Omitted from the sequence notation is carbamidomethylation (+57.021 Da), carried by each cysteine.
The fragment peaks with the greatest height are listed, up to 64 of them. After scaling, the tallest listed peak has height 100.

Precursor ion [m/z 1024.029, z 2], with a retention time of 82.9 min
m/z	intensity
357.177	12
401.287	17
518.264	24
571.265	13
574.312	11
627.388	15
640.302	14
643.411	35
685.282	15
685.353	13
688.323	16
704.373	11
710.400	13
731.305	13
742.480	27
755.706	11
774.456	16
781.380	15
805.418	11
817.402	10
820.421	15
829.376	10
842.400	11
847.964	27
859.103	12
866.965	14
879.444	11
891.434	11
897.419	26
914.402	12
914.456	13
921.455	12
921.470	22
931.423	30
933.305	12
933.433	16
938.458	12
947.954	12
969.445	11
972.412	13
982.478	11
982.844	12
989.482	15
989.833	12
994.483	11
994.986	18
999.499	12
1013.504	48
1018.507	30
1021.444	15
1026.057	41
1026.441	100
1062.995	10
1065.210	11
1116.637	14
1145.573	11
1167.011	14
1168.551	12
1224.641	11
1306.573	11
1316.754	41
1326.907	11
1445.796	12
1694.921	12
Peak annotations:
ion	m/z
y3	401.287
y5	643.411
y6	742.480
y9	1116.637
y11	1316.754
y12	1445.796
b6	731.305
b8	931.423
Putative peptide: VSDWNESLQM[Oxidation]VVLELIR
Confidence: 0.90
Modifications: oxidation on M10; Molecular formula: C90H147N23O29S; Intensity explained: 17%; Observed mass: 2046.043 Da; Residues whose order the peaks leave open: V1-N5, S7-L8, Q9-V11, L13-E14, L15-R17

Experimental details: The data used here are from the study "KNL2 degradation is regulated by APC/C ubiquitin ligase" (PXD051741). The sample is from Arabidopsis thaliana. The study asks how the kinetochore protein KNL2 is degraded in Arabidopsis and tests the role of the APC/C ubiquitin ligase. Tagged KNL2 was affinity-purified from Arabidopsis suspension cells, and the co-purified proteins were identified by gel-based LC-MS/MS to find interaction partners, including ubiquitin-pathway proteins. Sample details: extract: IgG bead affinity purification, in-gel tryptic digest. The peptides result from digestion with trypsin. MS/MS acquired on maXis.